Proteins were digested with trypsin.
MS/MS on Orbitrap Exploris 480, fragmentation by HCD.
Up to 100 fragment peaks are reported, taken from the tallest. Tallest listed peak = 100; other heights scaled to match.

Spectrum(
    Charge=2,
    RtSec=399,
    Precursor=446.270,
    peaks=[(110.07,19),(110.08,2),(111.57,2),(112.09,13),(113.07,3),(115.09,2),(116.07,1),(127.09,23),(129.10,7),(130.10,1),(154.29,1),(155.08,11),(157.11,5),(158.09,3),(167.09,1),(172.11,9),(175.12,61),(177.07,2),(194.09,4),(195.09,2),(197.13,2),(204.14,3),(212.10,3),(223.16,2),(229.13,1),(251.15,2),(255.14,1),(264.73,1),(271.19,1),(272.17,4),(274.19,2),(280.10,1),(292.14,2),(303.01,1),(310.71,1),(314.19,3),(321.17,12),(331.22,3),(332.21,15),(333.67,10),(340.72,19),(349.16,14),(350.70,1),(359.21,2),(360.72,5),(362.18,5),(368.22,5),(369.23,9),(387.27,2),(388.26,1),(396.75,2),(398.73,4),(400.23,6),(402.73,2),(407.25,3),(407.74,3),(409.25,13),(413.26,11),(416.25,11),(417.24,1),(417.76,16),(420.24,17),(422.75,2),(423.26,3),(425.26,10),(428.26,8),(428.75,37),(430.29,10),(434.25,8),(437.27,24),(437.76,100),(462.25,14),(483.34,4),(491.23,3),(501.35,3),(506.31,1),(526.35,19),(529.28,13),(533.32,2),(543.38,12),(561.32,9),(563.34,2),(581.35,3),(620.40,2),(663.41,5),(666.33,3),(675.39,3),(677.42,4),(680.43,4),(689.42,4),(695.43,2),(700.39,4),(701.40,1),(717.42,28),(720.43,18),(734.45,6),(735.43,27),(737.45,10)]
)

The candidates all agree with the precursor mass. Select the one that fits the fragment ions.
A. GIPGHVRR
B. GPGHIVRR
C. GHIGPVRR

B - GPGHIVRR. Per candidate, the matched b and y ions number 8 for A, 16 for B and 9 for C.

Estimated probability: 99%
Labelled peaks: precursor-NH3++ 437.76, y1 175.12, b7 717.42, precursor-H2O++ 437.27, a2 127.09, immonium H 110.07, y4-NH3 526.35, y5++ 340.72, y6-NH3 720.43, y7++ 417.76, y5-NH3++ 332.21, b4 349.16, b5 462.25, y7-NH3++ 409.25, immonium R-NH3 112.09, y4 543.38, a4 321.17, b2 155.08, y3-NH3 413.26, y6 737.45, y3 430.29, b6 561.32, y6++ 369.23, a5 434.25, y1-H2O 157.11, y5-NH3 663.41, y6-NH3++ 360.72, a7 689.42, b3-H2O 194.09, y5 680.43, b7-NH3 700.39, y2 331.22, b3 212.10, y1-NH3 158.09, y2-NH3 314.19, a6 533.32, int HI-CO 223.16, int PGH 292.14, b7++ 359.21, int HI 251.15, int GH 195.09, int GH-CO 167.09, b7-NH3++ 350.70